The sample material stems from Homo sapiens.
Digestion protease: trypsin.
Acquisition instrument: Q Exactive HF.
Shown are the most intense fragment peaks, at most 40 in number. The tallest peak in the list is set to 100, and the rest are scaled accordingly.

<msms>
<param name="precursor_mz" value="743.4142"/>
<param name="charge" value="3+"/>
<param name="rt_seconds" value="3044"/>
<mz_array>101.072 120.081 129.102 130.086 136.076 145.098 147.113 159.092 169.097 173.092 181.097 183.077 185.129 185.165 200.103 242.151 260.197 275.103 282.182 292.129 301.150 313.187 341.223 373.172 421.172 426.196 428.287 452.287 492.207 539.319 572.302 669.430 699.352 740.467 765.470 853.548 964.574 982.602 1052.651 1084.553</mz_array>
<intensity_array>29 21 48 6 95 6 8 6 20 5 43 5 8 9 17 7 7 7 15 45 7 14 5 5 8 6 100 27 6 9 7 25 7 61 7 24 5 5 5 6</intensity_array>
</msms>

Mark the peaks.
147.113 -> y_1 | 260.197 -> y_2 | 428.287 -> y_4 | 669.430 -> y_6 | 740.467 -> y_7 | 853.548 -> y_8 | 1052.651 -> y_10 | 292.129 -> b_2 | 421.172 -> b_3 | 492.207 -> b_4 | 129.102 -> y_1-H2O | 130.086 -> y_1-NH3 | 539.319 -> y_5-NH3 | 964.574 -> y_9-NH3 | 275.103 -> b_2-NH3 | 145.098 -> internal-TA-CO | 169.097 -> internal-PA | 173.092 -> internal-TA | 185.129 -> internal-AL | 200.103 -> internal-AQ | 242.151 -> internal-QI | 282.182 -> internal-PAL | 301.150 -> internal-KGD | 313.187 -> internal-AQI | 373.172 -> internal-GDVT | 101.072 -> immonium Q | 136.076 -> immonium Y

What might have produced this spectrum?
YQEALAKGDVTAQIALQPALK
Confidence in the match: 0.99

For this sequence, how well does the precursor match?
By calculation the m/z is 743.4144, which means an error of -0.2 ppm.

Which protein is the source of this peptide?
Superoxide dismutase [Mn], mitochondrial (SOD2, P04179), residues 69 to 89.

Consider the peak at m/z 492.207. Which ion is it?
m/z 492.207 is labelled b_4, which refers to the first 4 residues (YQEA), charge 1+.

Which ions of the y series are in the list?
y1, y2, y4, y6, y7, y8 and y10.